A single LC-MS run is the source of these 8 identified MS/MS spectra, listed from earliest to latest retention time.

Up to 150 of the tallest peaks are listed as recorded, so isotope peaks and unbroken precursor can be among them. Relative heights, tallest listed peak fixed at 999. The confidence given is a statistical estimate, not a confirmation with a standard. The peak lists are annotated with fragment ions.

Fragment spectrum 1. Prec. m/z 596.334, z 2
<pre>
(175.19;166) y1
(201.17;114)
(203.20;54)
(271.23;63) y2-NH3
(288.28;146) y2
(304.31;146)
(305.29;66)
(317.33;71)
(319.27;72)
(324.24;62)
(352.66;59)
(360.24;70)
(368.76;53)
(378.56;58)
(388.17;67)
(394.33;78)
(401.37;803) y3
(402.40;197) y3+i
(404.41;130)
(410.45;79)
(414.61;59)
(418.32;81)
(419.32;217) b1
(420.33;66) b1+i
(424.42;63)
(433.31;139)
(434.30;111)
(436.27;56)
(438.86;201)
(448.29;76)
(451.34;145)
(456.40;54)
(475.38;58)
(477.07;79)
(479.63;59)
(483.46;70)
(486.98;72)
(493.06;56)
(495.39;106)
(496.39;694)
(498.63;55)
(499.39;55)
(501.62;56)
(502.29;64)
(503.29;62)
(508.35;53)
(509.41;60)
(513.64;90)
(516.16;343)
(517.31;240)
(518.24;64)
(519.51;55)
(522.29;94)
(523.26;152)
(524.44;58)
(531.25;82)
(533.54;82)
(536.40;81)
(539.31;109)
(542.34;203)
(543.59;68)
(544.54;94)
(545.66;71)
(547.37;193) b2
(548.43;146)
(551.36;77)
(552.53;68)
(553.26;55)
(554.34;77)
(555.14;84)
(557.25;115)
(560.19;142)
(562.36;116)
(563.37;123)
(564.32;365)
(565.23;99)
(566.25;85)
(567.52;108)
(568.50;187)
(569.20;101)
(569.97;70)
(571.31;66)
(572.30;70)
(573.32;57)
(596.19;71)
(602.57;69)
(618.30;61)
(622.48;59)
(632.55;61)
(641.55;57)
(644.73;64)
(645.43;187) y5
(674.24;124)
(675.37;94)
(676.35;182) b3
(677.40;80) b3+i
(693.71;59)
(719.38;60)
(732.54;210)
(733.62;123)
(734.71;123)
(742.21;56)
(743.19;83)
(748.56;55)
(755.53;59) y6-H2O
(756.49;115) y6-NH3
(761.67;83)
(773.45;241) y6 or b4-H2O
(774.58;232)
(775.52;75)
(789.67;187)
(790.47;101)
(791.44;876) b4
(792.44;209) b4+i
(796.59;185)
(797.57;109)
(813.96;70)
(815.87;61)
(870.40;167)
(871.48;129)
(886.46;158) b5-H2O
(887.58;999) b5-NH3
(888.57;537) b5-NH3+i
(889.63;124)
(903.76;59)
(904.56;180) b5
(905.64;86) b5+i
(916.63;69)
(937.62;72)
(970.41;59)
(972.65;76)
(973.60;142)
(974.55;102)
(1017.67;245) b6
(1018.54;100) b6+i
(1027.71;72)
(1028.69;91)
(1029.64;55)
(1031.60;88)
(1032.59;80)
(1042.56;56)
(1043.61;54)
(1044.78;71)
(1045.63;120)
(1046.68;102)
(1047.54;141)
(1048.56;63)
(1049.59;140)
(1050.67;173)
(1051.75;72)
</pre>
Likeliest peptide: [iTRAQ8plex]-NQEDLLR
Confidence: 0.98

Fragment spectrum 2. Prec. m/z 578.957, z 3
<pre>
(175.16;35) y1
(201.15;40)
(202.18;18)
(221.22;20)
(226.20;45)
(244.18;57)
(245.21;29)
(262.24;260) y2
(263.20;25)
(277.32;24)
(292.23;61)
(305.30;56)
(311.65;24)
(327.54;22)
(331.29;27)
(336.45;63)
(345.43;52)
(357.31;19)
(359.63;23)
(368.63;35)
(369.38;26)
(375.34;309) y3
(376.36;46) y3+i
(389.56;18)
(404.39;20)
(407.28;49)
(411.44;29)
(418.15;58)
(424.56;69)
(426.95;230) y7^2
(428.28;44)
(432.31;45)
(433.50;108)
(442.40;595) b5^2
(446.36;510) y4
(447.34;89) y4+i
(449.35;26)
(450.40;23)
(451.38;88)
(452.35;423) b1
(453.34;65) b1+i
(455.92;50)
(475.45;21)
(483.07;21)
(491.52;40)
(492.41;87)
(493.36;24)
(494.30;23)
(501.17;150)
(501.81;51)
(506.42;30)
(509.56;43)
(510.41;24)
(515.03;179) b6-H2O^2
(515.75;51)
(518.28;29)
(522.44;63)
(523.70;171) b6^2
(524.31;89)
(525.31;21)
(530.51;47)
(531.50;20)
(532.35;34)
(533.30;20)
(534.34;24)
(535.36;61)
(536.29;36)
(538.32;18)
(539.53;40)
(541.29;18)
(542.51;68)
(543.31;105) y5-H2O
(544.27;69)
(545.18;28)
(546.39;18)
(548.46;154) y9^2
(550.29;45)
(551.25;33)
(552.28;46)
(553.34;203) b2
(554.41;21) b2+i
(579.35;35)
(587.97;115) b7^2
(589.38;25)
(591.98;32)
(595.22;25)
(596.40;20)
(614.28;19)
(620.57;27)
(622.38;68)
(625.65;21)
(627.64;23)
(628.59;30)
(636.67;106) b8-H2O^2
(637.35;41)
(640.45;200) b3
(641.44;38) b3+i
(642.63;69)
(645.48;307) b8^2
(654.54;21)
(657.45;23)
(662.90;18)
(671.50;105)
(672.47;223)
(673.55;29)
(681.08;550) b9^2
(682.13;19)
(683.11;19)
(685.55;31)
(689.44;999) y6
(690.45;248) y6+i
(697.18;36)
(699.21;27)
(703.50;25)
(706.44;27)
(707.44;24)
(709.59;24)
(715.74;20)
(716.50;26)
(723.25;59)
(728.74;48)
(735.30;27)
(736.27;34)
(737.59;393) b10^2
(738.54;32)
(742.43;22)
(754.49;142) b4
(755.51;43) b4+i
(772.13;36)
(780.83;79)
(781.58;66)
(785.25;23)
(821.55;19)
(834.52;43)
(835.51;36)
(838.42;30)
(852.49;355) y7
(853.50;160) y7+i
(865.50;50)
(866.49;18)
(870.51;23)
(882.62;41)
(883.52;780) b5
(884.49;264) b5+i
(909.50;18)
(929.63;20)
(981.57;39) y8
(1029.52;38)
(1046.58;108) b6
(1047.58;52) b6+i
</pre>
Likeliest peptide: [iTRAQ8plex]-FTSNEYQDALSR
Confidence: 0.99

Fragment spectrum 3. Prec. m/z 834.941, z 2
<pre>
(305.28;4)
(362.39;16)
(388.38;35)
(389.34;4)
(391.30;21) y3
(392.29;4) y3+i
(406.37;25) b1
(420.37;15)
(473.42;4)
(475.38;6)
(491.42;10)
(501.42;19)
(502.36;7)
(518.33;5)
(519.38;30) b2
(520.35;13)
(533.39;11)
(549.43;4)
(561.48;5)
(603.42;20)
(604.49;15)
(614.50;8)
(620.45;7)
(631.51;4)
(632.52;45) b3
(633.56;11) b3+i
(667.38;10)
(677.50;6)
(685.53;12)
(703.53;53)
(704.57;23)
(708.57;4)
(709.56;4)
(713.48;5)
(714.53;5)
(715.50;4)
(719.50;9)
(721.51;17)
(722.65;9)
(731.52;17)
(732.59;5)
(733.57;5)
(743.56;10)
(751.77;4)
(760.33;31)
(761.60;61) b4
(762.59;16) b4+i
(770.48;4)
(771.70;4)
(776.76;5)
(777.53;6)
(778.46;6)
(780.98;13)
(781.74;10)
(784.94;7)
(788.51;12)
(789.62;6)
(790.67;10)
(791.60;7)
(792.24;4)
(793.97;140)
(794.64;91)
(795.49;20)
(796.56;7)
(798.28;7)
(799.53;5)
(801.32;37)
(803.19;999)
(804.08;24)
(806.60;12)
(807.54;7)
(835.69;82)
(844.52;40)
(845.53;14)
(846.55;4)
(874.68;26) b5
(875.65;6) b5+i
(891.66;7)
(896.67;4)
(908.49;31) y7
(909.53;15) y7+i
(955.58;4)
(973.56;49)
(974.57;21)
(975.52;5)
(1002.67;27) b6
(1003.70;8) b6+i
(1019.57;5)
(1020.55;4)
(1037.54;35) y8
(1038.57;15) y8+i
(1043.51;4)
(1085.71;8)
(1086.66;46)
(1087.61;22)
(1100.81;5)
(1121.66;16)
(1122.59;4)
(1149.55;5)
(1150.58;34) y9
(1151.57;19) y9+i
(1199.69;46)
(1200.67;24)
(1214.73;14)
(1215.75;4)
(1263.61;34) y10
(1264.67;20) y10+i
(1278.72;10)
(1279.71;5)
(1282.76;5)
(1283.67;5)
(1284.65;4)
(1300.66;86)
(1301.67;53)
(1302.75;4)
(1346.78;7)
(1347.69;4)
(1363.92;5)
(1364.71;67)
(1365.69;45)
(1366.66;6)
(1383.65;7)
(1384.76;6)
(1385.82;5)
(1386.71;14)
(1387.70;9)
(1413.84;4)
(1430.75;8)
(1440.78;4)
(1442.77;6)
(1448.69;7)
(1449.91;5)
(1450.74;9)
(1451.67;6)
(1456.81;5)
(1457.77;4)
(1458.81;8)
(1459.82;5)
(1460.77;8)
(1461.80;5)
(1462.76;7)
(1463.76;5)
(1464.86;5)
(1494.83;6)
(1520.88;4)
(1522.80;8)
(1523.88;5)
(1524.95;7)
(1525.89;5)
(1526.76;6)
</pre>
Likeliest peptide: [iTRAQ8plex]-TLLELQM[Oxidation]ESER
Confidence: 0.90

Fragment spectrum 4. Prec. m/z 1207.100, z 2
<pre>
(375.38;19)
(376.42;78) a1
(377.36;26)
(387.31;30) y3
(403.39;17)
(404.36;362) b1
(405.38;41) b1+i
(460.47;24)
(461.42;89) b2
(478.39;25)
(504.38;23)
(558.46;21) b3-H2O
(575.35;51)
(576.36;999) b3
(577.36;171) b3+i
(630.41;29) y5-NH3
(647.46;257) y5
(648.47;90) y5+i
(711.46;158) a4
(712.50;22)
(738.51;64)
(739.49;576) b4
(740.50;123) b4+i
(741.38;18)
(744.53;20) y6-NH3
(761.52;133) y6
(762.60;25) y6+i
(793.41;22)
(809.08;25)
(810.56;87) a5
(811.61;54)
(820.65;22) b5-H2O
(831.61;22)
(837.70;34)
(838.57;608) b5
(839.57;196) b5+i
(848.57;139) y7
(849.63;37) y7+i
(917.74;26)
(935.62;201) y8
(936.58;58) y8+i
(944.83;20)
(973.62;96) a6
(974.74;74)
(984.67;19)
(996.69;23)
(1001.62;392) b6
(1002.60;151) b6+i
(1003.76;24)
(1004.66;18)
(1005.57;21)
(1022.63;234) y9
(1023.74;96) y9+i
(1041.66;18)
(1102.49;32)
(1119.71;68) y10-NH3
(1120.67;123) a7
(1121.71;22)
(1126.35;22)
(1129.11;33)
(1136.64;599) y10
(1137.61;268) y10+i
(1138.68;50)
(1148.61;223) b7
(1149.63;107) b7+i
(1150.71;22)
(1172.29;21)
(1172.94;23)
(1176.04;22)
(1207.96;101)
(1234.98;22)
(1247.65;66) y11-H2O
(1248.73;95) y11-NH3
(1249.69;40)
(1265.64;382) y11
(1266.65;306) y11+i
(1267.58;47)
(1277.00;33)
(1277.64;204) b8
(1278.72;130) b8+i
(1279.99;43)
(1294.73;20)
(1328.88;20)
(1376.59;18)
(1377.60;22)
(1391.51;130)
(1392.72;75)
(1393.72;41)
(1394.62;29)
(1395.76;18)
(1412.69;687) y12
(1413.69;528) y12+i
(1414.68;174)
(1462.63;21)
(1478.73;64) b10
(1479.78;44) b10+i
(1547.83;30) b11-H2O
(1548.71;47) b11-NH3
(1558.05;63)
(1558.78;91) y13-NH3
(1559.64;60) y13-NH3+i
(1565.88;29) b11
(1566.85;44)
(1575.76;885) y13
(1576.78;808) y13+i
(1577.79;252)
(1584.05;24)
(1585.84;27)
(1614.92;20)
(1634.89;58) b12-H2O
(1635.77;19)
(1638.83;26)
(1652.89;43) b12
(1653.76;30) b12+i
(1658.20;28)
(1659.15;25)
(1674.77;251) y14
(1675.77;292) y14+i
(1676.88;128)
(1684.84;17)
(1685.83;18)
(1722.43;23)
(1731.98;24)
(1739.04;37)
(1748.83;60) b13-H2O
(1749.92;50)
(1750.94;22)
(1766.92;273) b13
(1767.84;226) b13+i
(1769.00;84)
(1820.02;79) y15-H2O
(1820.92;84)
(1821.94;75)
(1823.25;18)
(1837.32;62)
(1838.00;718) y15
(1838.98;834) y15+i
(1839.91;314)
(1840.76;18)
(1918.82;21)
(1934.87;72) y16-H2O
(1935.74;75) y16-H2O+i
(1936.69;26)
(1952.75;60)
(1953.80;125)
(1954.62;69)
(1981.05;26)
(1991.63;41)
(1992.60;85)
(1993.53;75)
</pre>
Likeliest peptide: [iTRAQ8plex]-VGDYVYFENSSSNPYLVR
Confidence: 0.99

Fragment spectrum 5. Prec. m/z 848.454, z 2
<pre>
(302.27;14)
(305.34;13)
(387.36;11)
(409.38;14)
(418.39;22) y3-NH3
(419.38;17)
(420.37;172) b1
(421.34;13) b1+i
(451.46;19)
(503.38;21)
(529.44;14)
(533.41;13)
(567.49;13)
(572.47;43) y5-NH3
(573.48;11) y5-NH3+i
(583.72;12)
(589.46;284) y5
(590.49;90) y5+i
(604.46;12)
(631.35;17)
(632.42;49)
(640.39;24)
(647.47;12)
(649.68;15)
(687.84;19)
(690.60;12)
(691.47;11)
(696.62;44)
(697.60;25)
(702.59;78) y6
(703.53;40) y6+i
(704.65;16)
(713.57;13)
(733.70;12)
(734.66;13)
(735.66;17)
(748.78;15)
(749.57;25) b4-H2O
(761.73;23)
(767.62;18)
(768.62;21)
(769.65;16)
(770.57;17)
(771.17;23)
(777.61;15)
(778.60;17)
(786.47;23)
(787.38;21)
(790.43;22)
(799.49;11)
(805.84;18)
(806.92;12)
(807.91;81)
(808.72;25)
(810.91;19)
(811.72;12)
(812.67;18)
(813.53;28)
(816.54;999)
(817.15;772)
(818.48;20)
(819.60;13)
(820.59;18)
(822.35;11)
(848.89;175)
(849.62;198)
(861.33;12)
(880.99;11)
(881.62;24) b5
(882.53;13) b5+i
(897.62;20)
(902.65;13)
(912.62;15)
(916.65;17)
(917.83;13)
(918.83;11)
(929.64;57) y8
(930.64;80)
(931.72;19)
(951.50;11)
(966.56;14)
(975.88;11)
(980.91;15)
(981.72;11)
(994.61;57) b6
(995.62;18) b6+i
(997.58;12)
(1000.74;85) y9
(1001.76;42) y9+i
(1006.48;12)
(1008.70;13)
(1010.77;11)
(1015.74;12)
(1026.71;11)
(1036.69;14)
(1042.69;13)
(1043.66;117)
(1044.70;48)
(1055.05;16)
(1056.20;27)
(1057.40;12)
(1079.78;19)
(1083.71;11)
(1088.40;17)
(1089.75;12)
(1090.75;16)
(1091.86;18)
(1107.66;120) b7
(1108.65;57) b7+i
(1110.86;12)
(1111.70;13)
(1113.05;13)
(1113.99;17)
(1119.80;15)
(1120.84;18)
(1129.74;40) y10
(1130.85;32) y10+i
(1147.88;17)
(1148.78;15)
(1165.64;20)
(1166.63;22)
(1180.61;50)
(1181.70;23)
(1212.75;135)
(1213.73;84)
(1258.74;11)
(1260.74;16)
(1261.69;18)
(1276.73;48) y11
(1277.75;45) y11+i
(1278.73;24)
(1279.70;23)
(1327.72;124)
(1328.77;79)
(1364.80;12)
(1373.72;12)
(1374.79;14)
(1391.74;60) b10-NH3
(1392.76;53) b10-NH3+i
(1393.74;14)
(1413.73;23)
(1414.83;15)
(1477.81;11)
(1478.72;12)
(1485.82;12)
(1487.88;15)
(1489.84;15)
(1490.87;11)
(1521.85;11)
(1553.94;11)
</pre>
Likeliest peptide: [iTRAQ8plex]-DM[Oxidation]EANLLPGFLR
Confidence: 0.99

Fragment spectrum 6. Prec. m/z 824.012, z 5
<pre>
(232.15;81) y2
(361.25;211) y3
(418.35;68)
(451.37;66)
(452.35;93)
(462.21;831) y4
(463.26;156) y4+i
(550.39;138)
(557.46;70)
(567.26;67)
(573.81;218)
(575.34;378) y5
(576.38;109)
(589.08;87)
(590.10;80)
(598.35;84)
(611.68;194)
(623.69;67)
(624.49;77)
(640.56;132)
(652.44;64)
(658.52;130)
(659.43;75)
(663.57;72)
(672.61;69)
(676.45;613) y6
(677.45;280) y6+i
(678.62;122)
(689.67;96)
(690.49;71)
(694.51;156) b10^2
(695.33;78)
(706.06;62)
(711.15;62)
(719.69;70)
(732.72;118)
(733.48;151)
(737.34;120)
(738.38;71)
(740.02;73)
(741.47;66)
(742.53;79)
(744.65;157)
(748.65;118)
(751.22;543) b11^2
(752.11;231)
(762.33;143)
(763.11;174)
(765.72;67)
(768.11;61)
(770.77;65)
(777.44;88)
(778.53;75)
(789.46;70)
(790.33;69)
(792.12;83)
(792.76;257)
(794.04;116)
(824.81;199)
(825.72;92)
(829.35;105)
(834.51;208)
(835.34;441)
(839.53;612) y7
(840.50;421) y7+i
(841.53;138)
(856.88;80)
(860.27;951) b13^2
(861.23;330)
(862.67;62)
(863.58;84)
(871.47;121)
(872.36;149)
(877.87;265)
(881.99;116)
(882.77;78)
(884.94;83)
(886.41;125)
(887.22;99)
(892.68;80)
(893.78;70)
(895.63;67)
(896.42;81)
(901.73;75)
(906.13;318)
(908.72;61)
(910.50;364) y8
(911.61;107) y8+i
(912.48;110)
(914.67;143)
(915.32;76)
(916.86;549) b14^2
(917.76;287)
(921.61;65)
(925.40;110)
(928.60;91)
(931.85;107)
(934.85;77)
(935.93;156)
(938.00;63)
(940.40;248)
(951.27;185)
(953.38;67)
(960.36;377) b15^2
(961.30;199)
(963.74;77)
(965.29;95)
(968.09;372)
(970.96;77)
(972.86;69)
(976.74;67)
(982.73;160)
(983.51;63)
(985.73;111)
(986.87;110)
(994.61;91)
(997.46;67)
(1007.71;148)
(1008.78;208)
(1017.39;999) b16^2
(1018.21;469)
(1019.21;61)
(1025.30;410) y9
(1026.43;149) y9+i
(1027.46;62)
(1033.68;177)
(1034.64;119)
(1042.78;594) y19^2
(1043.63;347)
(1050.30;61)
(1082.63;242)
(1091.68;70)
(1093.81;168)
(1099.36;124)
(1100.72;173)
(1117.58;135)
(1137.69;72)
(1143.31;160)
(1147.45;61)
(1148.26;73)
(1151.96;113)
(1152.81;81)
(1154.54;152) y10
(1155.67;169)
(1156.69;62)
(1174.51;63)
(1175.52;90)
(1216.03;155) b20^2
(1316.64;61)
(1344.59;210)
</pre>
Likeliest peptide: [iTRAQ8plex]-AM[Oxidation]AAINERPIIFALSNPTAQAEC[Carbamidomethyl]TAEDAYTLTEGR
Confidence: 0.99

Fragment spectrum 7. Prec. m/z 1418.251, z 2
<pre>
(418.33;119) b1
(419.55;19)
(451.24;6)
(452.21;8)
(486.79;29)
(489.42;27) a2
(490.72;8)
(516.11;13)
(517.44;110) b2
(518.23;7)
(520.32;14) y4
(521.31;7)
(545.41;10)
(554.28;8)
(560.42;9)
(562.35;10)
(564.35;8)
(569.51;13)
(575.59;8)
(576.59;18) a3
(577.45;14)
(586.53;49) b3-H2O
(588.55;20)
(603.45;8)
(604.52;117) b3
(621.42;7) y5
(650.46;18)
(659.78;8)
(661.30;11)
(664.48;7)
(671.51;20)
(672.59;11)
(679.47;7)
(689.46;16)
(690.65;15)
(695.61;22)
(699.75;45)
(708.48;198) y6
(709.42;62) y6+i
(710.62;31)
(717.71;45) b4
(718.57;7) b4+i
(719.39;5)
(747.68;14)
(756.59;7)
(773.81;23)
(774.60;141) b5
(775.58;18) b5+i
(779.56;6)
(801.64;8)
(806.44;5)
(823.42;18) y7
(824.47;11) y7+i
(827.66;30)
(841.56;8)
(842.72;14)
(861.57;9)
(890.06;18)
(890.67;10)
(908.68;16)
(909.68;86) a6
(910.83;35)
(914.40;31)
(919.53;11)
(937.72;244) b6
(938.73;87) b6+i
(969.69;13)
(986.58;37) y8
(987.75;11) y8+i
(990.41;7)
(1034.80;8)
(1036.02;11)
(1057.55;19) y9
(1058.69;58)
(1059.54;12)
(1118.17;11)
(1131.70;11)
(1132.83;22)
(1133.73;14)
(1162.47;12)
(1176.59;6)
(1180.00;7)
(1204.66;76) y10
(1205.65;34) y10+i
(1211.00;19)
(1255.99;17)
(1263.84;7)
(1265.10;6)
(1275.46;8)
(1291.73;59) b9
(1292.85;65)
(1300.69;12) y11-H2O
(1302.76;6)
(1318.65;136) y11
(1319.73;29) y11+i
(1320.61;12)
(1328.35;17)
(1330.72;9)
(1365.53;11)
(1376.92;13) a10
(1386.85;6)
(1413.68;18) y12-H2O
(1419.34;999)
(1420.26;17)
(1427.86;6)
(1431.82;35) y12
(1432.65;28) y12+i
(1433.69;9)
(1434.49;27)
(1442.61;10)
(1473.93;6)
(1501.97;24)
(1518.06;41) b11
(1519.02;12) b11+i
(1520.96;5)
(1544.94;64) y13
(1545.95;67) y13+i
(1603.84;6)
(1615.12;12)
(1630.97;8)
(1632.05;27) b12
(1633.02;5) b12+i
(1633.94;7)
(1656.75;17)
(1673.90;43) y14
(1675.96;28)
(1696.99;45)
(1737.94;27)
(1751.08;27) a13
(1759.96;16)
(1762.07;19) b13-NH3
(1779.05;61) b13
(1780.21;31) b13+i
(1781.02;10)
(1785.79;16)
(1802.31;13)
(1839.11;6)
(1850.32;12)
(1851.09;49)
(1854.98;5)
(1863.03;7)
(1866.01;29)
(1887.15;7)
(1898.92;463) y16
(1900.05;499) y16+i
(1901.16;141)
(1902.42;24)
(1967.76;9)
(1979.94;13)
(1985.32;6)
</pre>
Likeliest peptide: [iTRAQ8plex]-LVSIGYPQELLNFAYDSTFPTR
Confidence: 0.99

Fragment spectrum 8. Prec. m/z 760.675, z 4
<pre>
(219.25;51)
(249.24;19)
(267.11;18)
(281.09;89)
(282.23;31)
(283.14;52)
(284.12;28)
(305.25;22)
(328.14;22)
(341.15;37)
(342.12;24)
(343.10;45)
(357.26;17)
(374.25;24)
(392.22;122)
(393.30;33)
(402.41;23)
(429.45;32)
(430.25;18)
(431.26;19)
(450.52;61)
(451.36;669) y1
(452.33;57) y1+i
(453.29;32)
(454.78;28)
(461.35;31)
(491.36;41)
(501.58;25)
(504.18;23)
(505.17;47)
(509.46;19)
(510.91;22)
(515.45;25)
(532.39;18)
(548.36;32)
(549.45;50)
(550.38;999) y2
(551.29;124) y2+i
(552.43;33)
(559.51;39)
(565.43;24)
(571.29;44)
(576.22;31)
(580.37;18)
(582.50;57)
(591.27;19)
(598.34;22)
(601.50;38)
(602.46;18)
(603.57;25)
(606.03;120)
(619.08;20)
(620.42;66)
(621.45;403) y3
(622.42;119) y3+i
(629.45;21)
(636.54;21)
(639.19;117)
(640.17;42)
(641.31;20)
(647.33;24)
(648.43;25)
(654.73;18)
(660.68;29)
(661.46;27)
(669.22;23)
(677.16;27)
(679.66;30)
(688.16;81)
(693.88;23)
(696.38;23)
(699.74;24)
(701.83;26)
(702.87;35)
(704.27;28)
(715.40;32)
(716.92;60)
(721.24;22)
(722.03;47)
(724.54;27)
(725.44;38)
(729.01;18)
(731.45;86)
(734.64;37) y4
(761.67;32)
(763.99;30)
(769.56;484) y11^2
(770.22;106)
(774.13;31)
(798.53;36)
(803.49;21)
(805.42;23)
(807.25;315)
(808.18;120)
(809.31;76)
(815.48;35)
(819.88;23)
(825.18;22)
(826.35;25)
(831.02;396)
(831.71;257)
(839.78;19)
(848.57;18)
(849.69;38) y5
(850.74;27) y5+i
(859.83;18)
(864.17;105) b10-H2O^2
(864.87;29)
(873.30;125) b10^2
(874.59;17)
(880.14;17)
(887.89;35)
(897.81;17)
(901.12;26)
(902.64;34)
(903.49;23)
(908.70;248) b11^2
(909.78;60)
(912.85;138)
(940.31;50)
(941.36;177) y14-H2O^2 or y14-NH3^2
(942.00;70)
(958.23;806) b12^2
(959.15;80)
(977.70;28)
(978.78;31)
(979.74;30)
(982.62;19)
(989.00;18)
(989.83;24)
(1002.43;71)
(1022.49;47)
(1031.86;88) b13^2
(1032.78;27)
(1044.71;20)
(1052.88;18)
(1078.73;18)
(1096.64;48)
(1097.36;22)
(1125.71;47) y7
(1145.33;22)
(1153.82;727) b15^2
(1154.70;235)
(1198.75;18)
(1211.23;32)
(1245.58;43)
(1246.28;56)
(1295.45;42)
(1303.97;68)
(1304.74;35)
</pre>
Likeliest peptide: [iTRAQ8plex]-GFEK[iTRAQ8plex]ADM[Oxidation]VIEAVFEDLAVK[iTRAQ8plex]
Confidence: 0.99

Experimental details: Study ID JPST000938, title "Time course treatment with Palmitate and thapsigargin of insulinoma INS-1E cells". Species: Rattus rattus. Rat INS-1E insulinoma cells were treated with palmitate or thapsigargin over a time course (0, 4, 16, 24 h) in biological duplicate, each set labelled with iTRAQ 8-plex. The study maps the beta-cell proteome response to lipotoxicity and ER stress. Proteins digested, iTRAQ 8-plex labelled, pooled, fractionated by liquid chromatography (fractions each run separately), analysed by LC-MS/MS on LTQ Orbitrap Velos. Digested with trypsin. Instrument: LTQ Orbitrap Velos; fragmentation: CID. The fragment scans are low resolution (about ±0.5 m/z).